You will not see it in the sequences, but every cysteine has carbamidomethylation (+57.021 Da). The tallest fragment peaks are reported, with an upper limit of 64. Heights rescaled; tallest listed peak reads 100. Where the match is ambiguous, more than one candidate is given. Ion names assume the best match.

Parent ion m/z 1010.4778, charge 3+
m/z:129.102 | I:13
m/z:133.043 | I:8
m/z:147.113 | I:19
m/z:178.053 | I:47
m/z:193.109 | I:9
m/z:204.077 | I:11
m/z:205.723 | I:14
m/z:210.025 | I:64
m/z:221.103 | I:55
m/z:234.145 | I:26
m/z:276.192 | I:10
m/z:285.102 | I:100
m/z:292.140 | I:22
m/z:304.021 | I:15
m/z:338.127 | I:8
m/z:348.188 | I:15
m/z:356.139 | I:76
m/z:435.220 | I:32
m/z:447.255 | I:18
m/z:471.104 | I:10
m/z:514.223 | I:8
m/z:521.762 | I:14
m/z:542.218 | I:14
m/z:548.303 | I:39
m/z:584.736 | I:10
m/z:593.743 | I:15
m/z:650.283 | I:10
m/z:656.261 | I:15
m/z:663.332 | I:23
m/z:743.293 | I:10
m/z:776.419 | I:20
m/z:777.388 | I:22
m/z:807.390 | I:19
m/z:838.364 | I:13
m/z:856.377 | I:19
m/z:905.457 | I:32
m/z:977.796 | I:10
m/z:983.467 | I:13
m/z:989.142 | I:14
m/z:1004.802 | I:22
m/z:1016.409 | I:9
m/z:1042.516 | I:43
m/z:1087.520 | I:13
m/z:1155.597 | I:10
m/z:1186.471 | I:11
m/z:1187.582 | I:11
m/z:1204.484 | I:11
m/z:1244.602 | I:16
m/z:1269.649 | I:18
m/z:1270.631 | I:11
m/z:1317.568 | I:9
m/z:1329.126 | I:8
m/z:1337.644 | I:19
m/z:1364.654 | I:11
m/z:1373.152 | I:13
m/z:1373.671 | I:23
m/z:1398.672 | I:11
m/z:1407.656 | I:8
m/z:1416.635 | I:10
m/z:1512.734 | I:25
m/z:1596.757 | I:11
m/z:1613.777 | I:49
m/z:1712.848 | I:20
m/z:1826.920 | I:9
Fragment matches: y1 147.113 | y2 234.145 | y3 348.188 | y4 435.220 | y5 548.303 | y6 663.332 | y7 776.419 | y8 905.457 | y9 1042.516 | y9^2 521.762 | y10 1155.597 | y11 1269.649 | y13 1512.734 | y14 1613.777 | y14^2 807.390 | y15 1712.848 | y19^2 1087.520 | y21^2 1187.582 | y22^2 1244.602 | y23^2 1337.644 | y24^2 1373.152 | b2 285.102 | b3 356.139 | b4 542.218 | b5 656.261 | b6 743.293 | b7 856.377 | b8 1016.409 | b10 1204.484 | b11 1317.568 | b12 1416.635 | y1-H2O 129.102 | y14-NH3 1596.757 | y23-NH3^2 1329.126 | y24-NH3^2 1364.654 | b2-CH4SO 221.103 | b3-CH4SO 292.140 | b3-H2O 338.127 | b7-H2O 838.364 | b10-H2O 1186.471 | b10-H2O^2 593.743 | b11-H2O^2 650.283 | a4 514.223 | prec-CH4SO^3 989.142 | prec-NH3^3 1004.802 | imm(C(cam)) 133.043
First choice: M(+15.99)HAWNSICSTLVTNENLHELDLSNSK
ID confidence: 99%
Theoretical neutral mass: 3028.4019 Da | Precursor error: +3.2 ppm | Matched intensity: 76% | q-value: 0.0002 | Protein: NACHT, LRR and PYD domains-containing protein 13 (NLRP13, Q86W25) | Taxon: Homo sapiens | Measured neutral mass: 3028.412 Da

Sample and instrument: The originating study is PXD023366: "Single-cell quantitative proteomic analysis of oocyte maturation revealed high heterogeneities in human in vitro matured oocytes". Sample organism: Homo sapiens. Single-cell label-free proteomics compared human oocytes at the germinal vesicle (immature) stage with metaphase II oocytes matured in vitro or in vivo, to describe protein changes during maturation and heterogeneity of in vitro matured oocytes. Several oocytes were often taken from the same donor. The sample: material: oocyte (single cell); time: metaphase II; treatment: in vitro maturation. The protease here was trypsin. Instrument and fragmentation method: Q Exactive HF, HCD.